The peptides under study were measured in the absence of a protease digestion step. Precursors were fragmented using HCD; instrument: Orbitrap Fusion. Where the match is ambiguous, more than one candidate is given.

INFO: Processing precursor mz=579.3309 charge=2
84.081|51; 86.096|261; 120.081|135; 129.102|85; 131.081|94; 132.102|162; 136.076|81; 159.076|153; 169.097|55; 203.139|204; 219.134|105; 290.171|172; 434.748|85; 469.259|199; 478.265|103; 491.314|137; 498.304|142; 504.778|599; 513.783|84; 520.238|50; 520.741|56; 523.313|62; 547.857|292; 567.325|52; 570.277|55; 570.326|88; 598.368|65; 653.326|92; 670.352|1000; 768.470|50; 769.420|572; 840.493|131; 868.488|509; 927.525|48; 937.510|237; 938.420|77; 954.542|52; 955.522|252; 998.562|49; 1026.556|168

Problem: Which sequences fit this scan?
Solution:
- RVIEGDVVSAL - 99%

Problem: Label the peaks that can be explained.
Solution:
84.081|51 ?; 86.096|261 imm(L/I); 120.081|135 ?; 129.102|85 ?; 131.081|94 SA-CO internal; 132.102|162 y1; 136.076|81 ?; 159.076|153 SA internal; 169.097|55 ?; 203.139|204 y2; 219.134|105 ?; 290.171|172 y3; 434.748|85 b8(2+); 469.259|199 b9-H2O(2+); 478.265|103 b9(2+); 491.314|137 ?; 498.304|142 b4; 504.778|599 b10-H2O(2+); 513.783|84 b10(2+); 520.238|50 ?; 520.741|56 ?; 523.313|62 ?; 547.857|292 ?; 567.325|52 ?; 570.277|55 ?; 570.326|88 precursor-H2O(2+); 598.368|65 ?; 653.326|92 b6-NH3; 670.352|1000 b6; 768.470|50 ?; 769.420|572 b7; 840.493|131 a8; 868.488|509 b8; 927.525|48 a9; 937.510|237 b9-H2O; 938.420|77 ?; 954.542|52 ?; 955.522|252 b9; 998.562|49 a10; 1026.556|168 b10

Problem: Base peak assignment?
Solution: What appears at m/z 670.352 is b6, namely the first 6 residues (RVIEGD), charge 1+.

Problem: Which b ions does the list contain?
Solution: b4, b6, b7, b8, b9 and b10.

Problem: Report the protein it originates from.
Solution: LIM and senescent cell antigen-like-containing domain protein 1 (LIMS1, P48059), residues 257 to 267.

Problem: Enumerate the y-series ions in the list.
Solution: y1, y2 and y3.